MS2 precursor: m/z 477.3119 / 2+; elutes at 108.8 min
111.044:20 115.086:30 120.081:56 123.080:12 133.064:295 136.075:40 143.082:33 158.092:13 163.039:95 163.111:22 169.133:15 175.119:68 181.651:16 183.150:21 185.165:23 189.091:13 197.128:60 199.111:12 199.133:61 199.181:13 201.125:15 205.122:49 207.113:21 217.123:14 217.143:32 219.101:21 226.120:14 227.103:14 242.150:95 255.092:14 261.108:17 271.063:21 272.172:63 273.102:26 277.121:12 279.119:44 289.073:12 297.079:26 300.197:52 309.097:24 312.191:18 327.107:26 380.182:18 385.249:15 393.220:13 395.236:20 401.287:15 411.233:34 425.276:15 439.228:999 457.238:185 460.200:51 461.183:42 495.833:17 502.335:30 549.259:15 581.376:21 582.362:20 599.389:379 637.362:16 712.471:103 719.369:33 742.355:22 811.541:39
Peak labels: 175.119: y(1) +R | 401.287: y(3) +LI | 502.335: y(4) +T | 599.389: y(5) +P | 300.197: y(5)^2 | 712.471: y(6) +L | 811.541: y(7) +V | 143.082: b(2) +AA | 242.150: b(3) +V | 158.092: y(1)-NH3 | 581.376: y(5)-H2O | 582.362: y(5)-NH3 | 115.086: a(2) | 312.191: internal-LPT | 425.276: internal-LPTL
Peptide call: AAVLPTLIR
Probability correct: 0.99
Modifications: none
Formula: C44H80N12O11
Calculated monoisotopic mass: 952.6070 Da
Precursor error: +2.4 ppm
Intensity explained: 26%
Species: Mycobacterium tuberculosis
Stretches of unproven order: none

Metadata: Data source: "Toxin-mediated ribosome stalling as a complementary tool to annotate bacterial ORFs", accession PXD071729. Sample organism: Mycobacterium tuberculosis H37Rv. Digested with trypsin. What were the spectra measured on? Orbitrap Eclipse.